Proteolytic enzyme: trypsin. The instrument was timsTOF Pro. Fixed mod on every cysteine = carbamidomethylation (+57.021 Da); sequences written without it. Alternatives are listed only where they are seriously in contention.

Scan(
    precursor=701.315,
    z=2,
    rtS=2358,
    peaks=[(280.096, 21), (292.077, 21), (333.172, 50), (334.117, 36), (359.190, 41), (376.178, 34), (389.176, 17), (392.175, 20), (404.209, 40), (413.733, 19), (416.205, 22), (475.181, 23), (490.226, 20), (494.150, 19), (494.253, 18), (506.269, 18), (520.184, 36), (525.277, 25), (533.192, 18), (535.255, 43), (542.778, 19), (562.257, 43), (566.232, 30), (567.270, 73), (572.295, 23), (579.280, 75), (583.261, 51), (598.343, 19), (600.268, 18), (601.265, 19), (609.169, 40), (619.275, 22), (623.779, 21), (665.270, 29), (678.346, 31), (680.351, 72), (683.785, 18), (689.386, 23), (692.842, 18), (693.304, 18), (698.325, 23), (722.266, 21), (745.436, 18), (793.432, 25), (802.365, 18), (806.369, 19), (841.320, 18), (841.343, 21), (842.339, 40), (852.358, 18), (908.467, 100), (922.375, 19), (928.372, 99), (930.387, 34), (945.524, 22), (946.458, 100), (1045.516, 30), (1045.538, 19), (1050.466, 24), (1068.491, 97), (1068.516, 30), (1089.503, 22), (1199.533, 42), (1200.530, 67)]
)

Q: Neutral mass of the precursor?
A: From (m/z − 1.00728) × 2 we get 1400.615 Da.

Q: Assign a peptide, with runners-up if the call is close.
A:
- AMMCDIIYAGEK (prob. 0.90)

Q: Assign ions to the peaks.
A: 333.172 [y3], 334.117 [b3], 404.209 [y4], 494.150 [b4], 520.184 [int. MCDI], 567.270 [y5], 600.268 [y10^2+], 609.169 [b5], 680.351 [y6], 722.266 [b6], 793.432 [y7], 908.467 [y8], 1050.466 [y9-H2O], 1068.491 [y9], 1199.533 [y10]